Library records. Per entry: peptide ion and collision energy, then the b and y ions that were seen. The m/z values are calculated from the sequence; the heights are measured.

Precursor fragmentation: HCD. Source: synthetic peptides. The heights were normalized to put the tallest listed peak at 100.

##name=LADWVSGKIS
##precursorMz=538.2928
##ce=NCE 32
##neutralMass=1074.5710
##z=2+
491.282  100 "y5"; 300.155  83 "b3"; 590.351  64 "y6"; 185.128  58 "b2"; 891.457  51 "y8"; 776.430  32 "y7"; 962.494  29 "y9"; 404.250  24 "y4"
486.235  20 "b4"; 857.452  17 "b8"; 347.229  15 "y3"; 585.303  15 "b5"; 729.357  7 "b7"; 106.050  6 "y1"; 219.134  6 "y2"

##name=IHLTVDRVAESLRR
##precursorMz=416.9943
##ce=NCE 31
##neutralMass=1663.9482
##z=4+
472.276  100 "y12 3+"; 434.581  30 "y11 3+"; 251.150  26 "b2"; 517.962  16 "y13 3+"; 175.119  15 "y1"; 329.533  12 "y8 3+"; 651.368  11 "y11 2+"; 266.172  10 "y4 2+"
415.746  4 "y7 2+"; 600.844  4 "y10 2+"; 331.220  3 "y2"; 366.212  3 "y6 2+"; 364.234  2 "b3"; 493.796  2 "y8 2+"; 707.910  2 "y12 2+"; 400.898  1 "y10 3+"

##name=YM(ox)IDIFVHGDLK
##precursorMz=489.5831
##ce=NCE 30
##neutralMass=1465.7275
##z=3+
260.197  100 "y2"; 569.304  65 "y5"; 311.106  51 "b2"; 815.441  50 "y7"; 147.113  40 "y1"; 432.245  33 "y4"; 668.373  32 "y6"; 1043.552  28 "y9"
522.280  27 "y9 2+"; 578.822  27 "y10 2+"; 464.766  20 "y8 2+"; 539.217  18 "b4"; 652.339  18 "y11 2+"; 928.525  18 "y8"; 898.438  17 "b7"; 285.156  14 "y5 2+"
408.224  11 "y7 2+"; 604.276  10 "b10 2+"; 424.190  6 "b3"; 334.690  2 "y6 2+"; 375.224  2 "y3"; 799.370  2 "b6"

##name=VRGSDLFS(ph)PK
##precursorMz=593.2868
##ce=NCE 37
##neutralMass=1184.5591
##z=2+
515.257  100 "b5"; 628.341  60 "b6"; 244.166  45 "y2"; 775.410  27 "b7"; 147.113  16 "y1"; 400.230  2 "b4"; 411.164  2 "y3"

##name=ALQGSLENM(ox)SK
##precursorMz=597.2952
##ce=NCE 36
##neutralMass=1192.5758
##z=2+
881.403  100 "y8"; 495.223  96 "y4"; 624.266  87 "y5"; 185.128  76 "b2"; 381.180  41 "y3"; 737.350  34 "y6"; 234.145  32 "y2"; 824.382  30 "y7"
369.179  28 "y6 2+"; 313.187  16 "b3"; 147.113  13 "y1"; 1009.462  10 "y9"; 412.695  3 "y7 2+"; 505.235  3 "y9 2+"; 457.241  1 "b5"

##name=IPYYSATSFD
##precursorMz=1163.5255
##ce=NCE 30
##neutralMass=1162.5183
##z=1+
374.207  100 "b3"; 211.144  73 "b2"; 537.271  63 "b4"; 624.303  44 "b5"; 695.340  32 "b6"; 1050.442  31 "y9"; 281.113  25 "y2"; 796.388  20 "b7"

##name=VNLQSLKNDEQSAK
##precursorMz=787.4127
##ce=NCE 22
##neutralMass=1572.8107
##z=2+
680.857  100 "y12 2+"; 791.353  78 "y7"; 1119.564  73 "y10"; 919.448  68 "y8"; 624.315  55 "y11 2+"; 737.878  55 "y13 2+"; 214.119  53 "b2"; 562.283  53 "y5"
1012.542  52 "b9"; 1427.713  40 "b13"; 327.203  37 "b3"; 433.241  35 "y4"; 455.261  35 "b4"; 147.113  33 "y1"; 1032.532  33 "y9"; 305.182  32 "y3"
655.377  30 "b6"; 1141.585  27 "b10"; 1269.643  27 "b11"; 218.150  23 "y2"; 714.360  20 "b13 2+"; 677.310  18 "y6"; 1247.623  18 "y11"; 542.293  17 "b5"
1356.675  15 "b12"; 678.841  13 "b12 2+"; 783.472  12 "b7"

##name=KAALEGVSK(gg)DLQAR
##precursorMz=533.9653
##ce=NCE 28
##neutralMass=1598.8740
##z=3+
602.326  100 "y5"; 466.251  60 "y7 2+"; 669.393  56 "b7"; 487.299  42 "y4"; 931.496  37 "y7"; 374.215  33 "y3"; 570.325  30 "b6"; 422.735  28 "y6 2+"
246.156  23 "y2"; 844.464  19 "y6"; 736.397  18 "y13 2+"; 756.425  16 "b8"; 700.878  15 "y12 2+"; 513.303  13 "b5"; 175.119  11 "y1"; 557.299  10 "b10 2+"
544.296  9 "y9 2+"; 384.261  8 "b4"; 515.786  8 "y8 2+"; 608.818  8 "y10 2+"; 665.360  7 "y11 2+"; 1087.585  6 "y9"; 613.841  5 "b11 2+"; 271.176  3 "b3"
378.716  3 "b8 2+"; 200.139  2 "b2"; 285.666  2 "b6 2+"

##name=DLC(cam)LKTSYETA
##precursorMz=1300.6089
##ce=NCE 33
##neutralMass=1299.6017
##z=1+
389.149  100 "b3"; 731.376  26 "b6"; 502.233  16 "b4"; 799.383  15 "y7"; 229.118  13 "b2"; 818.408  8 "b7"; 912.467  5 "y8"; 981.471  4 "b8"
1110.514  4 "b9"; 630.328  3 "b5"; 1211.561  3 "b10"

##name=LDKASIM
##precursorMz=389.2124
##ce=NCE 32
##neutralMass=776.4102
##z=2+
150.058  100 "y1"; 515.282  31 "b5"; 428.250  18 "b4"; 664.333  13 "y6"; 549.307  10 "y5"; 357.213  8 "b3"; 229.118  7 "b2"; 263.142  5 "y2"
628.366  4 "b6"

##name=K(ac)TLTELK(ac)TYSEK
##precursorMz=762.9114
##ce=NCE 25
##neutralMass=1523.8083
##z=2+
1253.662  100 "y10"; 1140.578  97 "y9"; 272.160  64 "b2"; 1039.531  53 "y8"; 910.488  47 "y7"; 627.298  38 "y5"; 797.404  37 "y6"; 385.245  35 "b3"
363.187  25 "y3"; 1354.710  24 "y11"; 486.292  18 "b4"; 526.251  18 "y4"; 615.335  11 "b5"; 898.524  10 "b7"; 728.419  9 "b6"; 147.113  7 "y1"
276.155  6 "y2"; 999.572  6 "b8"; 1162.635  5 "b9"; 1249.667  1 "b10"

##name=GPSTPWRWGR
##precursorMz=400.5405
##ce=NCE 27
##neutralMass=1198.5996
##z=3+
523.270  100 "y8 2+"; 429.230  31 "y6 2+"; 479.754  13 "y7 2+"; 155.081  10 "b2"; 175.119  3 "y1"; 571.796  3 "y9 2+"; 380.704  2 "y5 2+"; 418.220  2 "y3"
242.114  1 "b3"